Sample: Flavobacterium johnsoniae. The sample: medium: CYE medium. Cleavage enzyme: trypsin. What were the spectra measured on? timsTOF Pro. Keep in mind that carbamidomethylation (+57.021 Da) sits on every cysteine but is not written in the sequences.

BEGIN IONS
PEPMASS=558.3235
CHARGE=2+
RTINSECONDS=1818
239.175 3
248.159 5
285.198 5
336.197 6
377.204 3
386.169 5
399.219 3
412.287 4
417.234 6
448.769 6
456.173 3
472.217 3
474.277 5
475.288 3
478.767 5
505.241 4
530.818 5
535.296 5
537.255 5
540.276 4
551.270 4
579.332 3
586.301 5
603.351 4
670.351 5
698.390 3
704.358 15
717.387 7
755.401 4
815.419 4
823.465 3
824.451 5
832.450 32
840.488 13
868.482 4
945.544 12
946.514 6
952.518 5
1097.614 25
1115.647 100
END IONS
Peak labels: 248.159 -> y2 +TK; 475.288 -> y4 +NL; 704.358 -> y6 +DN; 832.450 -> y7 +K; 945.544 -> y8 +I; 412.287 -> b4; 755.401 -> b7 +DNN; 868.482 -> b8 +L; 815.419 -> y7-NH3; 952.518 -> b9-NH3; 840.488 -> a8
Peptide: GLIKDNNLTK
Estimated probability: 0.99
PTMs: none | Formula: C48H86N14O16 | Monoisotopic mass: 1114.6346 Da | Share of listed intensity explained: 29% | Backbone bonds with an ion: 6 of 9 | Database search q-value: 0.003 | Specificity: one end was not made by the enzyme